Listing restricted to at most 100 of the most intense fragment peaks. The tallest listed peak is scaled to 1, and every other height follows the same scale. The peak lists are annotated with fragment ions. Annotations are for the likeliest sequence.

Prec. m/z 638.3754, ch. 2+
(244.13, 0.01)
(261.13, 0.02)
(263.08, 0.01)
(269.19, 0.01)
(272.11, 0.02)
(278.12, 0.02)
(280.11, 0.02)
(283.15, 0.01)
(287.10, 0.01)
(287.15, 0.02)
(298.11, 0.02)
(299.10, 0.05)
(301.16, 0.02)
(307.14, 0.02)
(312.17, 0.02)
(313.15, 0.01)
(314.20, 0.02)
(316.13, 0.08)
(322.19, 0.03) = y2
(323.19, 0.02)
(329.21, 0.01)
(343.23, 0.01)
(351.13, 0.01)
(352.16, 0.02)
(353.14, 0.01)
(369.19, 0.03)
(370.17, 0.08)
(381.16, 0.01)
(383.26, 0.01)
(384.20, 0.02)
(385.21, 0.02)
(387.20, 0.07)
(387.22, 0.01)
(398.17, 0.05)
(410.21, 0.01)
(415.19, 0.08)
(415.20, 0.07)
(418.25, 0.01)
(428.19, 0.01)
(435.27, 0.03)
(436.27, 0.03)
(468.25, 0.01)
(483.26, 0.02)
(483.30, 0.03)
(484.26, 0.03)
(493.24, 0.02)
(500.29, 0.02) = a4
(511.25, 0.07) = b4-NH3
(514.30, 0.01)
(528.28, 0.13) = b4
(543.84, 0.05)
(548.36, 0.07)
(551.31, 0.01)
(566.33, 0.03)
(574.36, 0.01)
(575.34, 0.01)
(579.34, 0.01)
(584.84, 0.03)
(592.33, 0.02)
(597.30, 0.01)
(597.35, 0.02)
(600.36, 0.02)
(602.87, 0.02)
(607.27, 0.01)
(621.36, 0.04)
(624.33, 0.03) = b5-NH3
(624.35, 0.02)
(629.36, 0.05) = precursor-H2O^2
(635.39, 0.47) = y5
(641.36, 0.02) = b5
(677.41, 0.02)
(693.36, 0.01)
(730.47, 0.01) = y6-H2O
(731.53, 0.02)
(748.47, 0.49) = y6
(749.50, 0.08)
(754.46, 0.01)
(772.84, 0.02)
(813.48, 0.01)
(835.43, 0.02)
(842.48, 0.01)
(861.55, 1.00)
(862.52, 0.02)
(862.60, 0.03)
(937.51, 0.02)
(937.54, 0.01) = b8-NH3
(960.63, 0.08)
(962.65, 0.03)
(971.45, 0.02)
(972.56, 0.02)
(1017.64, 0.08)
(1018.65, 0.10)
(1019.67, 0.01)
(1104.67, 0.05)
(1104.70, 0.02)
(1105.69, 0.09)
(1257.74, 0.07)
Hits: {"RLEELITVFR": "fair, 80%"}

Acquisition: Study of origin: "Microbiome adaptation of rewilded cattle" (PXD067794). In terms of species, the sample is from Bos taurus. The sample: material: feces; setting: rewilded free-ranging herd, forest and coastal foraging; extract: microbial cell protein, in-gel tryptic digest. Protease for the digest: trypsin. The data come from timsTOF Pro.